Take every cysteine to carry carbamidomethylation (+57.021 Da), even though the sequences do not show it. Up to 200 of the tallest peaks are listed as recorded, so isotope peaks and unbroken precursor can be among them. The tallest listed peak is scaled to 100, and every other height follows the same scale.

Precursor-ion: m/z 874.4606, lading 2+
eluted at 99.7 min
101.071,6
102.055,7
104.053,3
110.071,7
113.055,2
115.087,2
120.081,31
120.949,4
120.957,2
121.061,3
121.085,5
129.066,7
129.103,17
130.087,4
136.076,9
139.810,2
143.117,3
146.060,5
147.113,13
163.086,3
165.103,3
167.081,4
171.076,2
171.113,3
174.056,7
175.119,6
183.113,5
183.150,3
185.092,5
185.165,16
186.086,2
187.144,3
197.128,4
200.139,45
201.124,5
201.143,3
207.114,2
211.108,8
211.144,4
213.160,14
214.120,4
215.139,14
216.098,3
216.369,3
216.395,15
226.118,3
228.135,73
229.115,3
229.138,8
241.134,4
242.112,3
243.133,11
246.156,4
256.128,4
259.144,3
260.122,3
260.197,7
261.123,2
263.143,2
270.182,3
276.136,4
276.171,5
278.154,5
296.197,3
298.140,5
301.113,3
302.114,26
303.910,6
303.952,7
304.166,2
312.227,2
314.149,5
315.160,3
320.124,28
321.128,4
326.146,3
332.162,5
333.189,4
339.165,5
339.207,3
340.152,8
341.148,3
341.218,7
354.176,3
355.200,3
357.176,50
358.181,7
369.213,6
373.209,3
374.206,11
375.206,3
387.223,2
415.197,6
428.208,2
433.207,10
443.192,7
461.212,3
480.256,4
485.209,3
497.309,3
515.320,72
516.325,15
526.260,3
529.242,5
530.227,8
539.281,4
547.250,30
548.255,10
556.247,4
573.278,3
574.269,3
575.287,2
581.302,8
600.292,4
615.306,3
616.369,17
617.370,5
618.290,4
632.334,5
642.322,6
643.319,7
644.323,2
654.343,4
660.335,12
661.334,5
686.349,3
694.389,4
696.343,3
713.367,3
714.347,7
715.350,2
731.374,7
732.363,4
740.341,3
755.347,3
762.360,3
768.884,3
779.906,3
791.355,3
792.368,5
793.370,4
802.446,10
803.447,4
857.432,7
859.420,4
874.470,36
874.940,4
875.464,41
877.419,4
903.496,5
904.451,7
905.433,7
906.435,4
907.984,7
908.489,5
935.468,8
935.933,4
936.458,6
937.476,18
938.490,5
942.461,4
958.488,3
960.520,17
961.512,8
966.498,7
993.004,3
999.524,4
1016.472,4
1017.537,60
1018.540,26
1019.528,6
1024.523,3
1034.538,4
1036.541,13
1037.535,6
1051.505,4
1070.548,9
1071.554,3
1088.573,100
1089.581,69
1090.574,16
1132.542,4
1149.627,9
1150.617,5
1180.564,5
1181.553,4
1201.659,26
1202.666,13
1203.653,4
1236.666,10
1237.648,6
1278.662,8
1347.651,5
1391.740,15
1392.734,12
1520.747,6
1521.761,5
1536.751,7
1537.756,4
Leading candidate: NLEW(kyn)IAGGTWTPSALK (0.90)
Chemical formula: C80H122N20O24
Calculated monoisotopic mass: 1746.8941 Da
Error: +7.2 ppm
Cleavages seen: 12 of 15
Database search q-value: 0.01
Neutral mass: 1746.907 Da
Residues the ladder does not order: N1-L2, P12-A14
Peak annotations: 101.071 internal AG-CO | 102.055 imm E | 129.066 internal AG | 129.103 y1-H2O | 130.087 y1-NH3 | 147.113 y1 | 167.081 internal PS-H2O | 185.092 internal PS | 186.086 internal AGG | 200.139 a2 | 201.143 a2 M+1 | 211.108 b2-NH3 | 215.139 internal LE-CO | 216.098 internal GGT | 228.135 b2 | 229.138 b2 M+1 | 243.133 internal LE | 256.128 internal PSA | 260.197 y2 | 276.171 internal W(kyn)I-CO | 302.114 internal EW(kyn)-H2O | 304.166 internal W(kyn)I | 320.124 internal EW(kyn) | 321.128 internal EW(kyn) M+1 | 339.165 b3-H2O | 340.152 b3-NH3 | 357.176 b3 | 358.181 b3 M+1 | 369.213 internal PSAL | 375.206 internal W(kyn)IA | 415.197 internal LEW(kyn)-H2O | 433.207 internal LEW(kyn) | 497.309 y5-H2O | 515.320 y5 | 516.325 y5 M+1 | 529.242 b4-H2O | 530.227 b4-NH3 | 547.250 b4 | 548.255 b4 M+1 | 616.369 y6 | 617.370 y6 M+1 | 642.322 b5-H2O | 660.335 b5 | 661.334 b5 M+1 | 713.367 b6-H2O | 714.347 b6-NH3 | 715.350 b6-NH3 M+1 | 731.374 b6 | 802.446 y7 | 803.447 y7 M+1 | 903.496 y8 | 960.520 y9 | 999.524 y10-H2O | 1017.537 y10 | 1018.540 y10 M+1 | 1088.573 y11 | 1089.581 y11 M+1 | 1132.542 b10 | 1201.659 y12 | 1202.666 y12 M+1 | 1391.740 y13 | 1392.734 y13 M+1

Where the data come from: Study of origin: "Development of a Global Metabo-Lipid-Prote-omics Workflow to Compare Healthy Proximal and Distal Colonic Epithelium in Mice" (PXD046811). Sampled organism(s): Mus musculus. The sample: genotype: wild type; health: healthy. Protein digestion was performed with trypsin. Spectra from Q Exactive HF-X, fragmentation method HCD.